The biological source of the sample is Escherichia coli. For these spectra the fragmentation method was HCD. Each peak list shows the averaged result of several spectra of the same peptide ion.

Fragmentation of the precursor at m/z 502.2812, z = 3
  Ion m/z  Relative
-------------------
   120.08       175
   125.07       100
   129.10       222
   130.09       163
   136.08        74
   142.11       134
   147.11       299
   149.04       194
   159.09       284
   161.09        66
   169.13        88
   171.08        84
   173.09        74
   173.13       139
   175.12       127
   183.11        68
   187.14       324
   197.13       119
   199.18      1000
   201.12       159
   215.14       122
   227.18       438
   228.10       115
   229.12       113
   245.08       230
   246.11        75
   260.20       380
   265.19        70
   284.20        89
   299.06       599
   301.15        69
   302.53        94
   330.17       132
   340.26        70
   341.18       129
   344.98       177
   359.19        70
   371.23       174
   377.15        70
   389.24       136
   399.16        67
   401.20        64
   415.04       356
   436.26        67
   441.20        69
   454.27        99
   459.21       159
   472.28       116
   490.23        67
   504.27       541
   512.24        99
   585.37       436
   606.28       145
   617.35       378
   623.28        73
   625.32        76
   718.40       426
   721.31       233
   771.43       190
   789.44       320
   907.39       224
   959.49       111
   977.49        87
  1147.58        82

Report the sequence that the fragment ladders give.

The neutral mass is 1503.822 Da for the 3+ precursor at m/z 502.2812.

y-ion series, C-terminus onward, starting at 19.018 (water plus a proton):
y1 147.11: +128.09 = K
y2 260.20: +113.09 = L/I
y3 389.24: +129.04 = E
y4 504.27: +115.03 = D
y5 617.35: +113.08 = L/I
y6 718.40: +101.05 = T
y7 789.44: +71.04 = A
y9 977.49: +188.05 = possibly G + M
Between the last y ion and the whole peptide (MH+): 527.34 = residues left unassigned

The b ladder begins at 1.007 (a proton) and is read from the N-terminus:
b2 227.18: +226.17 = perhaps L/I + L/I
b3 340.26: +113.08 = L/I

Between the cleavages of b 340.26 and y 977.49, by the precursor mass: 188.09 = possibly S + T

So far the sequence reads <gap 226.17>L<gap 188.09><gap 188.05>ATLDELK, with masses in place of the unread parts. Each L may be isoleucine.

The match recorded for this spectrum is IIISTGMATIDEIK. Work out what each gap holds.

226.17: II, 226.168 by calculation
188.09: ST, 188.080 by calculation
188.05: GM, 188.062 by calculation
Total: 1503.822 Da calculated, 1503.822 Da from the precursor.

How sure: 99%
Assigned peaks:
| m/z | ion |
|---|---|
| 129.10 | y1-18 |
| 130.09 | y1-17 |
| 147.11 | y1 |
| 173.09 | internal AT |
| 173.13 | internal IS-28 |
| 183.11 | internal IS-18 |
| 187.14 | internal TI-28 |
| 197.13 | internal TI-18 |
| 199.18 | a2 |
| 201.12 | internal IS |
| 215.14 | internal TI |
| 227.18 | b2 |
| 228.10 | internal STG-18 |
| 229.12 | internal ID |
| 245.08 | internal DE |
| 246.11 | internal STG |
| 260.20 | y2 |
| 330.17 | internal TID |
| 340.26 | b3 |
| 359.19 | internal ISTG |
| 371.23 | y3-18 |
| 377.15 | internal STGM |
| 389.24 | y3 |
| 401.20 | internal ATID |
| 459.21 | internal TIDE |
| 504.27 | y4 |
| 617.35 | y5 |
| 718.40 | y6 |
| 771.43 | y7-18 |
| 789.44 | y7 |
| 959.49 | y9-18 |
| 977.49 | y9 |
| 1147.58 | y11-18 |